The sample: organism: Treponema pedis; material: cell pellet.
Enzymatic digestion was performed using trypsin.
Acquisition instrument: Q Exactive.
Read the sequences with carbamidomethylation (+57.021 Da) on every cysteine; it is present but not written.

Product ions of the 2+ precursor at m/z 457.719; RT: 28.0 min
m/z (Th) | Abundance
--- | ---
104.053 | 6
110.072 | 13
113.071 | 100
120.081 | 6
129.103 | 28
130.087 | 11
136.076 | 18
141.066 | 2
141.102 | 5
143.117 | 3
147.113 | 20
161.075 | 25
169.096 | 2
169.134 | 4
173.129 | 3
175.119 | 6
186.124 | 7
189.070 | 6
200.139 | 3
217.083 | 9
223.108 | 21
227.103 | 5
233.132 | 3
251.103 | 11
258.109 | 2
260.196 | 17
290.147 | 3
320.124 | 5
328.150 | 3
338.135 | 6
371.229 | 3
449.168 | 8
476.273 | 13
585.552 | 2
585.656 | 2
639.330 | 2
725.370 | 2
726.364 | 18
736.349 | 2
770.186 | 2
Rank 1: GMSYSELK
Posterior probability: 0.99
Theoretical neutral mass: 913.4215 Da
Cleavages seen: 5 of 7
Protein match: corrinoid adenosyltransferase (cobO, S5ZLS1)
Residues: 42-49
Precursor neutral mass: 913.423 Da
Order taken from the database: G1-M2, S5-E6
Identified fragments: imm. M 104.053, y1-H2O 129.103, y1-NH3 130.087, imm. Y 136.076, y1 147.113, a2 161.075, b2 189.070, y2 260.196, int SYS-H2O 320.124, int SYS 338.135, y3-H2O 371.229, y4 476.273, y5 639.330, y6 726.364